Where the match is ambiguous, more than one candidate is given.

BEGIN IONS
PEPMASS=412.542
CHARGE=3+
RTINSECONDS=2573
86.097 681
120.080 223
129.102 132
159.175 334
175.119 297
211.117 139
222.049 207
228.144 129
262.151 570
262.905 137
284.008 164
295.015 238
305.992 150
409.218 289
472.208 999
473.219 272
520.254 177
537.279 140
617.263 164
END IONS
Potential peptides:
* AREDINQFSR: very strong
Elemental formula: C51H82N18O18 | Bonds covered: 6 of 9 | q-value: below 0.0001 | Protein match: Oligoendopeptidase F, putative (SPD_1571, A0A0H2ZPT7) | Protein positions: 34-43 | Protein's organism: Streptococcus pneumoniae | Precursor neutral mass: 1234.604 Da | Residues the ladder does not order: A1-R2, E3-D4, I5-N6
Ions assigned:
mz,ion
472.208,b4
86.097,Imm-L/I
262.151,y2
175.119,y1
409.218,y3
120.080,Imm-F
520.254,y4-17
537.279,y4
211.117,b2-17
228.144,b2

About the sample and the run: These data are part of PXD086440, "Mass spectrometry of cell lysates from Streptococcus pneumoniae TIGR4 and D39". The study covers Streptococcus pneumoniae TIGR4 and Streptococcus pneumoniae D39. The peptides come from proteins digested with trypsin. The instrument was Q Exactive HF.